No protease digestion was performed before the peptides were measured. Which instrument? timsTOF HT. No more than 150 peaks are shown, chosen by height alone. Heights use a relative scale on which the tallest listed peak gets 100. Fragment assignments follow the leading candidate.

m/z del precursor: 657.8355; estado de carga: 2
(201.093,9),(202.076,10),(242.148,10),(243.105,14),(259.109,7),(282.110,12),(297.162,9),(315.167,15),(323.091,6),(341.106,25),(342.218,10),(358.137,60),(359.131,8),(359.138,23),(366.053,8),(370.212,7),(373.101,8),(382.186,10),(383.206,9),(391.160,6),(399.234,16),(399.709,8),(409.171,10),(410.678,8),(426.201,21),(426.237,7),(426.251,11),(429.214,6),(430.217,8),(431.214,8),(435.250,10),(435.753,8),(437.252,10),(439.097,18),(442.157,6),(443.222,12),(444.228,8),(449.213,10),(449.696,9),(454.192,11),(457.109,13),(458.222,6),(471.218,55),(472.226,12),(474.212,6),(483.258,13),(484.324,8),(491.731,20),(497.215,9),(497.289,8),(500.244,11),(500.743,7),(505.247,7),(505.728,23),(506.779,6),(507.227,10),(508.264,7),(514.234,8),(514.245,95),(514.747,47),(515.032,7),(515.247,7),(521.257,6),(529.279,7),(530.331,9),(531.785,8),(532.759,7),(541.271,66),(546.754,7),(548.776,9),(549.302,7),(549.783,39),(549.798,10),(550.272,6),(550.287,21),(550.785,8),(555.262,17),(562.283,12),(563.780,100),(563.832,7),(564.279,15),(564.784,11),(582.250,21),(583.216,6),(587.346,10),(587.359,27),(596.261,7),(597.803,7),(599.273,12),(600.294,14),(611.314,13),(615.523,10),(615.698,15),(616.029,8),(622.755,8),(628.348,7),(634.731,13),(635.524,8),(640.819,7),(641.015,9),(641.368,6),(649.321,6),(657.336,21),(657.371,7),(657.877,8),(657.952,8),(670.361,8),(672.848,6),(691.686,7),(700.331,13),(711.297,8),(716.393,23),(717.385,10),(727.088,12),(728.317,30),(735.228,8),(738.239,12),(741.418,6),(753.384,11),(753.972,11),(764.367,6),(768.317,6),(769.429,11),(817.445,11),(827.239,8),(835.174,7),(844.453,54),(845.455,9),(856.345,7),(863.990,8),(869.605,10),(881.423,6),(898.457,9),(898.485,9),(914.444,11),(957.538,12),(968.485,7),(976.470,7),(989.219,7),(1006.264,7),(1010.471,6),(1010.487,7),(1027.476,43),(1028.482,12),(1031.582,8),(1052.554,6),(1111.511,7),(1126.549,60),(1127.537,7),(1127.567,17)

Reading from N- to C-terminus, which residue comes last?
That is glycine (G).

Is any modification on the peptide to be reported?
No, none to report.

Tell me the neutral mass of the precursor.
The neutral mass is 1313.656 Da, from (m/z − 1.00728) × 2.

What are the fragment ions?
530.331  y5
587.346  y6
716.393  y7
844.453  y8
957.538  y9
358.137  b3
471.218  b4
599.273  b5
728.317  b6
1027.476  b9
514.245  b9(2+)
1126.549  b10
563.780  b10(2+)
341.106  b3-NH3
454.192  b4-NH3
582.250  b5-NH3
711.297  b6-NH3
768.317  b7-NH3
505.728  b9-NH3(2+)
555.262  b10-NH3(2+)
611.314  b11-H2O(2+)
443.222  a4
700.331  a6
649.321  precursor-NH3(2+)
242.148  internal QL
315.167  internal EGK
399.234  internal GKNV
359.138  b3 M+1
472.226  b4 M+1
514.747  b9(2+) M+1
515.247  b9(2+) M+2
564.279  b10(2+) M+1
564.784  b10(2+) M+2
845.455  y8 M+1
1028.482  b9 M+1

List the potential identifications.
DNQLQEGKNVIG
Assignment confidence: very high, 99%